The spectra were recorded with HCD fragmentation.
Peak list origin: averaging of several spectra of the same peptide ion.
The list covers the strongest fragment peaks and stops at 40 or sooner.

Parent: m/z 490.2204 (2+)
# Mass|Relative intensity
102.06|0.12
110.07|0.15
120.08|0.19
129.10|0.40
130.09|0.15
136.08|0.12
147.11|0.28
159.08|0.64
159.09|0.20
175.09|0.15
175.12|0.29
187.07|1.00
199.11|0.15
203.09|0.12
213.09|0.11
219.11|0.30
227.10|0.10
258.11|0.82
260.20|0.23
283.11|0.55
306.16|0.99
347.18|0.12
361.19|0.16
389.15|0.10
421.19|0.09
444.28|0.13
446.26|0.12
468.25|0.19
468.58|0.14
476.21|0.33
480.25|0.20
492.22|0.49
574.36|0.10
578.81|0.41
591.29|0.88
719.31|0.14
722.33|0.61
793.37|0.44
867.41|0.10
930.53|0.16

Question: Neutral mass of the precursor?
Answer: Taking the proton mass 1.00728 off the m/z and then multiplying by 2 gives 978.426 Da.

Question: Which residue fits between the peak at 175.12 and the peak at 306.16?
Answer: Observed 131.04, residue mass 131.04, matched to methionine (M).

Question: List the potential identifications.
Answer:
1. DAAMVADMR | 99%

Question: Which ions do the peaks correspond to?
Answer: 159.08 = a(2) | 175.09 = internal AM-CO | 175.12 = y(1) | 187.07 = b(2) | 203.09 = internal AM | 258.11 = b(3) | 306.16 = y(2) | 389.15 = b(4) | 421.19 = y(3) | 492.22 = y(4) | 591.29 = y(5) | 722.33 = y(6) | 793.37 = y(7)